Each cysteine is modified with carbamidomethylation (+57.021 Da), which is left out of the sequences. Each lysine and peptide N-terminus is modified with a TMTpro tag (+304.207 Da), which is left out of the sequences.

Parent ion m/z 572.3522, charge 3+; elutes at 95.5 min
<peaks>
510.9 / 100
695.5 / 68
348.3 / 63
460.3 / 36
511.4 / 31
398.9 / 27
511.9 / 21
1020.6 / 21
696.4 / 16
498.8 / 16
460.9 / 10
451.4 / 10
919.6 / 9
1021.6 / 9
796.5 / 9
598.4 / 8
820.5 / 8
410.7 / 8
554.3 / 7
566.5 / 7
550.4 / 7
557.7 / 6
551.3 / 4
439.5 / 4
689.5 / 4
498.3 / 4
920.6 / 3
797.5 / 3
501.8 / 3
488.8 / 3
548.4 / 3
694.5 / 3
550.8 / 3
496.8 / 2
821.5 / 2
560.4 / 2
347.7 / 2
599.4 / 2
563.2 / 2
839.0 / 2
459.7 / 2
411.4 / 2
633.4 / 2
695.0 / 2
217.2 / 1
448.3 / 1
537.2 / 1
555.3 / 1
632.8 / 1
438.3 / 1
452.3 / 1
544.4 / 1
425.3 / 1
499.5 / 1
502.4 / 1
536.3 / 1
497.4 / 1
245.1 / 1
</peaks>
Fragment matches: y1 +K = 451.4 | y2 +F = 598.4 | y3 +P = 695.5 | y3++ = 348.3 | y4 +T = 796.5 | y4++ = 398.9 | b4 = 689.5 | b5 +M = 820.5 | b5++ = 410.7 | b6 +V = 919.6 | b6++ = 460.3 | b7 +T = 1020.6 | b7++ = 510.9 | y5-H2O++ = 439.5 | b7-H2O++ = 501.8 | b8-H2O++ = 550.4 | parent-H2O+++ = 566.5 | y1 iso1 = 452.3 | y2 iso1 = 599.4 | y3 iso1 = 696.4 | y4 iso1 = 797.5 | b5 iso1 = 821.5 | b6 iso1 = 920.6 | b7 iso1 = 1021.6
Sequences that fit:
1. VLTAMVTPFK: 0.99
Modifications: only the fixed ones
Explained intensity: 75%
Bond coverage: 6 of 9
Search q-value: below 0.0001
Source protein: 4-hydroxy-tetrahydrodipicolinate synthase (dapA, A0A291QGG1)
Residues: 14-23
Species: Streptomyces formicae
Observed mass: 1714.035 Da
Order not shown by the fragments: V1-A4

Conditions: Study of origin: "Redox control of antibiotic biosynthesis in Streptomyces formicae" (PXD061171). Sample organism: Streptomyces formicae. Sample details: material: whole-cell biomass; medium: SFM agar; time: 5 days growth. The protease used was trypsin. The peptide ions were fragmented by CID; the mass spectrometer was Orbitrap Eclipse. Fragments were measured at unit resolution, so match them within 0.5 m/z.